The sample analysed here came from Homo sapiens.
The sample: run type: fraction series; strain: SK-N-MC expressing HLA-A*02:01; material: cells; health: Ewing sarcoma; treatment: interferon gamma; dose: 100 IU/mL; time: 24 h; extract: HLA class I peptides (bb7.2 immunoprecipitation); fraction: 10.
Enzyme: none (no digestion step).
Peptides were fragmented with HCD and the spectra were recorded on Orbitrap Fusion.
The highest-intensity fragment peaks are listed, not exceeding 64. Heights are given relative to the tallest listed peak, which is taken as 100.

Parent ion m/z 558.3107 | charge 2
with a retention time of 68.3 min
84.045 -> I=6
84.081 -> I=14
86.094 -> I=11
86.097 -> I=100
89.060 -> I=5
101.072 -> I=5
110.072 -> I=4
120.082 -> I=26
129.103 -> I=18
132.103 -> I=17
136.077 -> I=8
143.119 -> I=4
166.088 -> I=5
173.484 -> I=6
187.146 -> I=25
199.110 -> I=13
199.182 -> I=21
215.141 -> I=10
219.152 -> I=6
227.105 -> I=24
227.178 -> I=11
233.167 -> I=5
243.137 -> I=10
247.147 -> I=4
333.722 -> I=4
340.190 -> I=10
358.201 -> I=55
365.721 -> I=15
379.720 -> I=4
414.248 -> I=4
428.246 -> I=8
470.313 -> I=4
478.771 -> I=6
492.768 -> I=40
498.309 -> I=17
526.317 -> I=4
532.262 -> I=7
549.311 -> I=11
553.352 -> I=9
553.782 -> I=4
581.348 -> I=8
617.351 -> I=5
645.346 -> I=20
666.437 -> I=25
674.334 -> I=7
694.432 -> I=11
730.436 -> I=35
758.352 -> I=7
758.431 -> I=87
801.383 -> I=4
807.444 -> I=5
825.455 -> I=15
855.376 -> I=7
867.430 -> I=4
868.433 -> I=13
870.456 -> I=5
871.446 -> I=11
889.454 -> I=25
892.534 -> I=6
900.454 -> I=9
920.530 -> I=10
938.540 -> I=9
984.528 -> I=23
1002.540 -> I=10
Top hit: ILDRM(+15.99)LPEL, firm
Chemical formula: C49H86N12O15S | Theoretical neutral mass: 1114.6056 Da | Precursor error: +1.1 ppm | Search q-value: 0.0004 | Source protein: Lymphoid-specific helicase (HELLS, Q9NRZ9) | Location: 603-611
Ion assignments:
  132.103 y1
  358.201 y3
  889.454 y7
  1002.540 y8
  227.178 b2
  498.309 b4
  645.346 b5
  758.431 b6
  379.720 b6(2+)
  428.246 b7(2+)
  984.528 b8
  492.768 b8(2+)
  243.137 y2-H2O
  340.190 y3-H2O
  825.455 y7-CH4SO
  871.446 y7-H2O
  938.540 y8-CH4SO
  581.348 b5-CH4SO
  694.432 b6-CH4SO
  920.530 b8-CH4SO
  199.182 a2
  470.313 a4
  617.351 a5
  730.436 a6
  526.317 prec-CH4SO(2+)
  549.311 prec-H2O(2+)
  199.110 internal-PE-CO
  227.105 internal-PE
  532.262 internal-LDRM(+15.99)
  84.045 imm(E-H2O)
  86.097 imm(L/I)